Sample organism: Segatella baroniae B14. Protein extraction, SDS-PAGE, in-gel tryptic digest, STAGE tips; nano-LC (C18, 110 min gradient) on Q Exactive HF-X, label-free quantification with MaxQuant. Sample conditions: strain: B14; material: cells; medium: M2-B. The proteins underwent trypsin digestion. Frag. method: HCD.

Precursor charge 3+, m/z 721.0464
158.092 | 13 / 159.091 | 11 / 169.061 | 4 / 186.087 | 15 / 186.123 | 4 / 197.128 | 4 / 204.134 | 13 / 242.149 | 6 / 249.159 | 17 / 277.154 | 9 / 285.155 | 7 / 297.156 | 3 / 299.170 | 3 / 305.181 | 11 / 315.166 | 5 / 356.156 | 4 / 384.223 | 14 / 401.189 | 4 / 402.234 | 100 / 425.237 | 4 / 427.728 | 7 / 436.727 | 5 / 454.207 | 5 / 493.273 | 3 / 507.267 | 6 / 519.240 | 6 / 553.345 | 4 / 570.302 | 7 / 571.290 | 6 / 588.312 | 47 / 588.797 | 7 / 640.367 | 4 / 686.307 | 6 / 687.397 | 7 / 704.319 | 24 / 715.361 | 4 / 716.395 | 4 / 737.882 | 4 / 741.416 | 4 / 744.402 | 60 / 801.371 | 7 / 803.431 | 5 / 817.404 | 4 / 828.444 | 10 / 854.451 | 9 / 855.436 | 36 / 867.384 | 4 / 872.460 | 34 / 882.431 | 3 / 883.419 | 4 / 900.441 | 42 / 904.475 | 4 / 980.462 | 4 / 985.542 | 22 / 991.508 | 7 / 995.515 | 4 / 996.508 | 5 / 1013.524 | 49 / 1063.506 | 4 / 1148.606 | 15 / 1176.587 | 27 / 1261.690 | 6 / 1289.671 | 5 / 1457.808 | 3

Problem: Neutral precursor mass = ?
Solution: 2160.117 Da. Working: subtract the proton mass 1.00728 from the m/z, then multiply by 3.

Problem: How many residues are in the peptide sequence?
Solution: It contains 20 residues.

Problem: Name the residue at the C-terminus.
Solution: Lysine [K].

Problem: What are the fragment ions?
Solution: 204.134 [y2], 305.181 [y3], 402.234 [y4], 588.312 [y5], 744.402 [y7], 872.460 [y8], 985.542 [y9], 493.273 [y9^2], 1148.606 [y10], 1261.690 [y11], 1457.808 [y13], 186.087 [b2], 704.319 [b7], 801.371 [b8], 401.189 [b8^2], 900.441 [b9], 1013.524 [b10], 507.267 [b10^2], 1176.587 [b11], 588.797 [b11^2], 1289.671 [b12], 737.882 [b14^2], 186.123 [y2-H2O], 384.223 [y4-H2O], 570.302 [y5-H2O], 854.451 [y8-H2O], 855.436 [y8-NH3], 427.728 [y8-H2O^2], 169.061 [b2-NH3], 356.156 [b4-H2O], 686.307 [b7-H2O], 882.431 [b9-H2O], 883.419 [b9-NH3], 995.515 [b10-H2O], 158.092 [a2], 197.128 [PV internal], 242.149 [IQ internal], 249.159 [LY-CO internal], 277.154 [LY internal], 285.155 [QGV internal], 299.170 [IQG internal], 425.237 [DPVL internal], 159.091 [W immonium]

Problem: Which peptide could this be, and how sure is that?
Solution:
  NASTSKDPVLYIQGVWPTGK 0.99